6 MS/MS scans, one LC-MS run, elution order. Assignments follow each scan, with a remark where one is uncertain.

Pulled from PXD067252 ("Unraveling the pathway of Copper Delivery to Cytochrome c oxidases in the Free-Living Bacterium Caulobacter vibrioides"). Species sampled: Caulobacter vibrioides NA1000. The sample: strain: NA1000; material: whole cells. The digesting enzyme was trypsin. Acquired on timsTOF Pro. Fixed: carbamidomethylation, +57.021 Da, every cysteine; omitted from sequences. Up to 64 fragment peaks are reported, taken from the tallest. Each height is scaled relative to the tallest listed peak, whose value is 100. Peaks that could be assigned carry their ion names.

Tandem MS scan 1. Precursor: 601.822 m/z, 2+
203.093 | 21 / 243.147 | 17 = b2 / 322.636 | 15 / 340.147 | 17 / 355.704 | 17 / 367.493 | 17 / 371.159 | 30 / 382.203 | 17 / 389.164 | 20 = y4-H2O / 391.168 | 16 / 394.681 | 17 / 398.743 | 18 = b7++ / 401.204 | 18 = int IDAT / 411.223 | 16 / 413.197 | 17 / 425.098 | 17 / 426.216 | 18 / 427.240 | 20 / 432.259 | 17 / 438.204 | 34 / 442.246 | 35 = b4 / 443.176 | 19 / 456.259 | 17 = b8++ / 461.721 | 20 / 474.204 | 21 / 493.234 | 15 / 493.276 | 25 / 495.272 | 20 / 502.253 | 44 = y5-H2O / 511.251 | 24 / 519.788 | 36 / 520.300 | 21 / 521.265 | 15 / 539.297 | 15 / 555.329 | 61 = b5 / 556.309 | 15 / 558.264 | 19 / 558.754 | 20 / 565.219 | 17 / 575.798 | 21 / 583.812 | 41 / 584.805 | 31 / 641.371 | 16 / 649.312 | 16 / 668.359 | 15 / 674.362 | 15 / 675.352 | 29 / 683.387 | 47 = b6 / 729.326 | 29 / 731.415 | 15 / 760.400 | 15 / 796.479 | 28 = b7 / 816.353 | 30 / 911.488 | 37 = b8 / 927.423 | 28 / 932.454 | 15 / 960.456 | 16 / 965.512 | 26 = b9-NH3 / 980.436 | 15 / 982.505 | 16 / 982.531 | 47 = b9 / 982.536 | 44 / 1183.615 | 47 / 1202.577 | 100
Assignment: KNAQIQIDATT
P(correct): 0.99
Also possible: nothing close
Cleavages seen: 7 of 10

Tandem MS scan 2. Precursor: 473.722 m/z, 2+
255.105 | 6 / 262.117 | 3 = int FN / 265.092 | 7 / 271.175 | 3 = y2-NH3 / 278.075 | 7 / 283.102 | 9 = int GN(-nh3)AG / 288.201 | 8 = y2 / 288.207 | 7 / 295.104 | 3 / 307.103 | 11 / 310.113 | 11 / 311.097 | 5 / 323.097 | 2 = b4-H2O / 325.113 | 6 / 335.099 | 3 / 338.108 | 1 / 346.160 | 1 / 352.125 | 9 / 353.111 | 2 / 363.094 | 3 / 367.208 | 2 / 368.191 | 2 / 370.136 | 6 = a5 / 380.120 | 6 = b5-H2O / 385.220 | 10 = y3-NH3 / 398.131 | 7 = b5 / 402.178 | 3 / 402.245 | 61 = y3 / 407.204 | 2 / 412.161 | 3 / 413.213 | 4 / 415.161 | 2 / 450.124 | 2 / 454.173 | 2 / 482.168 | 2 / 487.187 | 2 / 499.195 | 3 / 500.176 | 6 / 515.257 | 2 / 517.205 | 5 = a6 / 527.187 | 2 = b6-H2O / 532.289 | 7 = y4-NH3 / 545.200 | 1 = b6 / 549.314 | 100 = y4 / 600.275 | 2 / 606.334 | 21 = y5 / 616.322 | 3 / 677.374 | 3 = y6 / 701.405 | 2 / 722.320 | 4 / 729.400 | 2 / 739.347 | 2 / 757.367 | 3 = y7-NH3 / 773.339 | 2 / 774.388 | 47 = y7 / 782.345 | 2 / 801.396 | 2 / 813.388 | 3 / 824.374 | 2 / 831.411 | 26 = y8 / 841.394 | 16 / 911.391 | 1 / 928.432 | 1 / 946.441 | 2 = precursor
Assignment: DGN(-nh3)AGFNIR
P(correct): 0.75
Also possible: nothing close

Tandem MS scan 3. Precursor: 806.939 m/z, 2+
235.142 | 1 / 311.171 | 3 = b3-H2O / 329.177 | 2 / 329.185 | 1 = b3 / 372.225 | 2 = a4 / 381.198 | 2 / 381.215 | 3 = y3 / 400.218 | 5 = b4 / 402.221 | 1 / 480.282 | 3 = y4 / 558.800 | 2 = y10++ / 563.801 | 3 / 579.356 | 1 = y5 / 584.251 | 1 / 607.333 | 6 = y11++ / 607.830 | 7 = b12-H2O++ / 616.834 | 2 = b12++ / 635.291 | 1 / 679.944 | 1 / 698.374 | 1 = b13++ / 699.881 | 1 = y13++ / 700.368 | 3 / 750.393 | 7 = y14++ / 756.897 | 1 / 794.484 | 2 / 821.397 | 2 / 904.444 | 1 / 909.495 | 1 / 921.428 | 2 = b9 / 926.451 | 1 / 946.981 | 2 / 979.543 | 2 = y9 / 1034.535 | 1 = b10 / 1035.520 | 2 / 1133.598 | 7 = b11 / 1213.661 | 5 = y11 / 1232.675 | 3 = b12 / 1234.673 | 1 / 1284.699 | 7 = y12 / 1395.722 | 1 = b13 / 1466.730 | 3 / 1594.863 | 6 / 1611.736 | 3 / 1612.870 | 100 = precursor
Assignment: ITNAPHADTLVVYAK
P(correct): 0.99
Also possible: nothing close
Cleavages seen: 11 of 14

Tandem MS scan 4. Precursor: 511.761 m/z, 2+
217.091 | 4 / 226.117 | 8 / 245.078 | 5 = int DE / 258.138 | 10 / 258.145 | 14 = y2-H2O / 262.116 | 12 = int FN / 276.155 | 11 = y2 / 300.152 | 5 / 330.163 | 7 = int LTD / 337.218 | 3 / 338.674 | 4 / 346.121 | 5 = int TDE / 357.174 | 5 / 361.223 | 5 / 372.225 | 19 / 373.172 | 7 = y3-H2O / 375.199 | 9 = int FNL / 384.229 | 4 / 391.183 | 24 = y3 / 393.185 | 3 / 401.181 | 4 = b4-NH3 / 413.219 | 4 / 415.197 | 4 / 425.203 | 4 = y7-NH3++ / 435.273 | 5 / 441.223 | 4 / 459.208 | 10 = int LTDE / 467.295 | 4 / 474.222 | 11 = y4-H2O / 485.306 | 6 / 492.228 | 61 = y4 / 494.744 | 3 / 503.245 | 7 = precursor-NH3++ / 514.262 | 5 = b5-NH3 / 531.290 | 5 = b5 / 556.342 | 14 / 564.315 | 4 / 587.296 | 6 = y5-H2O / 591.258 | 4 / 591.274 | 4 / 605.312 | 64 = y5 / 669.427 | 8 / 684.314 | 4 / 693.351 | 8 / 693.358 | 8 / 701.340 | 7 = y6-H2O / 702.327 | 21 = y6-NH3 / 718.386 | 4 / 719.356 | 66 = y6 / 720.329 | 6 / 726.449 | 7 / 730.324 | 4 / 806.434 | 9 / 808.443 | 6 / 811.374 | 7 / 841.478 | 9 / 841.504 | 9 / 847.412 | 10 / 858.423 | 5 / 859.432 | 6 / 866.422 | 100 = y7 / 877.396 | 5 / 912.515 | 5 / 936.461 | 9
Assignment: GVFNLTDEK
P(correct): 0.99
Also possible: nothing close
Cleavages seen: 6 of 8

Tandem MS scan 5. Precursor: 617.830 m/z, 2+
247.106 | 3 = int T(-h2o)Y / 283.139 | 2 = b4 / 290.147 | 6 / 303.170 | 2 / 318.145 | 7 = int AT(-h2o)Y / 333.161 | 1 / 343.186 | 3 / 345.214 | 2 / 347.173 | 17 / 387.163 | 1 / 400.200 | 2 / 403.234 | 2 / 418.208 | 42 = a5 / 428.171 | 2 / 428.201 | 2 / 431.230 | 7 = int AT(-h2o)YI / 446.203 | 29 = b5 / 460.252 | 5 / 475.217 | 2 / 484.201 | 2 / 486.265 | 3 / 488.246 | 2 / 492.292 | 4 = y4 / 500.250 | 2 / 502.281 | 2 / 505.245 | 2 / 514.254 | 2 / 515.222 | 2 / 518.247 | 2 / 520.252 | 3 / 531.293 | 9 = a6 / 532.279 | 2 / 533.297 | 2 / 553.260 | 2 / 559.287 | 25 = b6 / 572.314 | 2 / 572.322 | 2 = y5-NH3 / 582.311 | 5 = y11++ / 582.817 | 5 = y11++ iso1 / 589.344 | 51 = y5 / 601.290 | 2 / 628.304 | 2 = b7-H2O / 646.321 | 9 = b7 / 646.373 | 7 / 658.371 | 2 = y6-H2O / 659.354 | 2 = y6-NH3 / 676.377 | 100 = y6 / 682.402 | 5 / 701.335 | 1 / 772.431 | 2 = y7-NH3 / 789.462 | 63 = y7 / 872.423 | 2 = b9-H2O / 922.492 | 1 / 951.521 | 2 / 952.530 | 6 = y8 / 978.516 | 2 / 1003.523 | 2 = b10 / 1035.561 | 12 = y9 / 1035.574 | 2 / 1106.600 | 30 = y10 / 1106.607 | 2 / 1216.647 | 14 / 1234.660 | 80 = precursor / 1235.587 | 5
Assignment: AGAT(-h2o)YISPFIGR
P(correct): 0.90
Also possible: nothing close
Cleavages seen: 9 of 11

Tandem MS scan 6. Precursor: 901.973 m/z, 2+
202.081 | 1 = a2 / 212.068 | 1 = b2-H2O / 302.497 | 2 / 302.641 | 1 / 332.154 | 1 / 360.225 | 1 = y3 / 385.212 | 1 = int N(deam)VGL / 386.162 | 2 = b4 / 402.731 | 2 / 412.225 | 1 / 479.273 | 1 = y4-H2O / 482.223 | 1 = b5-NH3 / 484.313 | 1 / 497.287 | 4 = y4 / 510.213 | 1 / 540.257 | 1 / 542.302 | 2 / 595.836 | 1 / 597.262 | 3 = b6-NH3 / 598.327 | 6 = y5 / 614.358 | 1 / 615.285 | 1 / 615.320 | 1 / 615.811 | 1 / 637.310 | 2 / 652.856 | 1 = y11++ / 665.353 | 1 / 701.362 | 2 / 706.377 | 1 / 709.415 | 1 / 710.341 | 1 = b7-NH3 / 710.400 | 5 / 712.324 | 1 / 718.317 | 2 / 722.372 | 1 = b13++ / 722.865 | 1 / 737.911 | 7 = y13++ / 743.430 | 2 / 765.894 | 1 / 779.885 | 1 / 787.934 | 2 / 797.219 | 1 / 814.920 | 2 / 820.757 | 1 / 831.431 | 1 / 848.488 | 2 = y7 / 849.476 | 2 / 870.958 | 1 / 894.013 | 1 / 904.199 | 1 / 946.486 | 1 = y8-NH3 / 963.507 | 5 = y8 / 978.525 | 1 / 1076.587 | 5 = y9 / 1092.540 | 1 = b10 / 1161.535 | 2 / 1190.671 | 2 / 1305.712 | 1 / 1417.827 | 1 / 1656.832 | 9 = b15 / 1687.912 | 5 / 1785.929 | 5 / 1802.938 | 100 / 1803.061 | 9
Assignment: NN(deam)VGLDLLDHLTHNVK
P(correct): 0.45
Also possible: N(deam)NVGLDLLDHLTHNVK (prob. 0.20)
Positional isomers that this scan does not fully resolve.